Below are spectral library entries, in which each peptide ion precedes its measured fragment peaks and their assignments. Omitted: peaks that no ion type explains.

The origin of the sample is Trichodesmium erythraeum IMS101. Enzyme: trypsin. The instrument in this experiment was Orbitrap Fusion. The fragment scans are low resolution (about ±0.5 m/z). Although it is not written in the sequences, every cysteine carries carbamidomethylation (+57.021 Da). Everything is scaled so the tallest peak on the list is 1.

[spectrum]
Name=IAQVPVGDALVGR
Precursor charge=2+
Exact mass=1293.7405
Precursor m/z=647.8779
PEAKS
175.03; 0.146 "y(1)" / 295.09; 0.155 "b(3)-H2O" / 313.00; 0.423 "b(3)" / 344.17; 0.117 "y(7)++" / 515.25; 0.184 "y(5)" / 630.23; 0.486 "y(6)" / 687.30; 0.121 "y(7)" / 883.43; 1.000 "y(9)" / 884.25; 0.330 "y(9) isotope" / 982.34; 0.170 "y(10)"
Conf.: 98%

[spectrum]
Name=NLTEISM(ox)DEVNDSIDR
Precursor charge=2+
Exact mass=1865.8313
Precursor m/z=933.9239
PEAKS
175.06; 0.214 "y(1)" / 200.15; 0.621 "a(2)" / 228.08; 1.000 "b(2)" / 290.12; 0.171 "y(2)" / 311.11; 0.368 "b(3)-H2O" / 329.18; 0.253 "b(3)" / 430.20; 0.162 "a(4)" / 440.17; 0.474 "b(4)-H2O" / 458.12; 0.292 "b(4)" / 490.16; 0.447 "y(4)"
554.25; 0.145 "b(5)-NH3" / 587.24; 0.185 "y(5)-H2O" / 605.23; 0.439 "y(5)" / 606.26; 0.160 "y(5) isotope" / 702.33; 0.196 "y(6)-NH3" / 719.30; 0.615 "y(6)" / 720.21; 0.206 "y(6) isotope" / 805.39; 0.144 "b(7)" / 818.35; 0.416 "y(7)" / 947.35; 0.431 "y(8)"
948.38; 0.315 "y(8) isotope" / 1062.40; 0.640 "y(9)" / 1063.43; 0.382 "y(9) isotope" / 1296.52; 0.586 "y(11)" / 1297.58; 0.196 "y(11) isotope" / 1409.64; 0.307 "y(12)"
Conf.: 99%

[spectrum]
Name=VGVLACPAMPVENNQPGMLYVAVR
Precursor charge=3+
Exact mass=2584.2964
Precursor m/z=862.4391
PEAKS
136.07; 0.125 "immonium Y" / 175.08; 0.156 "y(1)" / 256.14; 0.130 "b(3)" / 341.15; 0.324 "a(4)" / 345.20; 0.093 "y(3)" / 440.22; 0.120 "b(5)" / 444.22; 0.156 "y(4)" / 600.26; 0.113 "b(6)" / 607.34; 0.277 "y(5)" / 608.27; 0.115 "y(5) isotope"
720.48; 0.140 "y(6)" / 899.38; 0.116 "b(9)" / 908.40; 0.259 "y(8)" / 1005.55; 1.000 "y(9)" / 1006.50; 0.662 "y(9) isotope"
Conf.: 99%

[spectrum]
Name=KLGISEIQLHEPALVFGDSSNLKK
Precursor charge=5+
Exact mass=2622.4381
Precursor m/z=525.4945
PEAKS
129.16; 0.416 "y(1)-H2O" / 147.07; 0.216 "y(1)" / 242.19; 0.167 "b(2)" / 275.17; 0.149 "y(2)" / 282.14; 0.112 "b(3)-NH3" / 338.66; 0.185 "y(6)++" / 412.30; 0.110 "b(4)" / 424.73; 0.408 "y(8)++" / 498.23; 0.477 "y(9)++" / 548.27; 0.186 "y(15)+++ or y(10)++"
560.30; 0.296 "b(10)++" / 589.36; 0.197 "y(5)" / 611.33; 0.138 "b(6)-NH3" / 624.81; 0.769 "b(11)++" / 628.35; 0.256 "b(6)" / 659.30; 0.120 "y(6)-NH3" / 673.35; 0.250 "b(12)++" / 676.41; 0.555 "y(6)" / 677.35; 0.231 "y(6) isotope" / 708.81; 0.637 "b(13)++"
741.35; 0.140 "b(7)" / 765.89; 0.319 "b(14)++" / 791.41; 0.369 "y(7)" / 792.38; 0.139 "y(7) isotope" / 848.40; 1.000 "y(8)" / 849.38; 0.512 "y(8) isotope" / 869.55; 0.116 "b(8)" / 982.55; 0.234 "b(9)" / 995.47; 0.283 "y(9)" / 996.46; 0.174 "y(9) isotope"
1119.56; 0.130 "b(10)" / 1120.59; 0.117 "b(10) isotope" / 1248.63; 0.198 "b(11)" / 1249.63; 0.106 "b(11) isotope"
Conf.: 99%